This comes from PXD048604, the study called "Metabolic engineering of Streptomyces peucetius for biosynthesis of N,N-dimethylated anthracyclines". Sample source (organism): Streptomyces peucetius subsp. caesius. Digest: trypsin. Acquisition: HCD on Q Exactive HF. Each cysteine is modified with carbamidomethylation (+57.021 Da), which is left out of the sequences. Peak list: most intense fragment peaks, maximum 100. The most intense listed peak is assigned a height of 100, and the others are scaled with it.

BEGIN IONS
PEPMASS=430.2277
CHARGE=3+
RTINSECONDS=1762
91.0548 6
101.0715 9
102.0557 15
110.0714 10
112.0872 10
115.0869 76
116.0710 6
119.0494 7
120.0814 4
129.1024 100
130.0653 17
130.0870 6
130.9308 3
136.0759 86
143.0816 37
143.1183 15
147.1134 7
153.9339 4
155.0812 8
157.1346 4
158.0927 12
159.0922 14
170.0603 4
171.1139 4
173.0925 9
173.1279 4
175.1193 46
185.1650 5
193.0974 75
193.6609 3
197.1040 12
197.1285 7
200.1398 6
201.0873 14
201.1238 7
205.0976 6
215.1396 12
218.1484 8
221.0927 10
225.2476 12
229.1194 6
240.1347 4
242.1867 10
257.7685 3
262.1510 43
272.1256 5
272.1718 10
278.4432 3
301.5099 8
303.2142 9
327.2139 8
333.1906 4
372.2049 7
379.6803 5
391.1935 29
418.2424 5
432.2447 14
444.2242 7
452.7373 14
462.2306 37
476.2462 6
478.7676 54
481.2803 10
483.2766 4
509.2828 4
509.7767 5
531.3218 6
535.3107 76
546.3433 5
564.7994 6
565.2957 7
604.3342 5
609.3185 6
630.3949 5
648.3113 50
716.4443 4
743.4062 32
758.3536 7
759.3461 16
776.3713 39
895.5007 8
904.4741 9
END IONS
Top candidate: AAELKQWAESR 0.99
Modifications: none | Chemical formula: C56H89N17O18 | Calculated monoisotopic mass: 1287.6571 Da | Mass error: +3.2 ppm | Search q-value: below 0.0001
Labelled peaks:
mz,ion
101.07,imm. Q
102.06,imm. E
112.09,imm. R-NH3
115.09,a2
143.08,b2
158.09,y1-NH3
159.09,imm. W
175.12,y1
262.15,y2
272.13,b3
379.68,y6-H2O 2+
391.19,y3
444.22,y4-H2O
452.74,y7 2+
462.23,y4
509.28,y8 2+
564.80,y9-H2O 2+
565.30,y9-H2O 2+ 13C
609.32,y10 2+
648.31,y5
758.35,y6-H2O
759.35,y6-NH3
776.37,y6
904.47,y7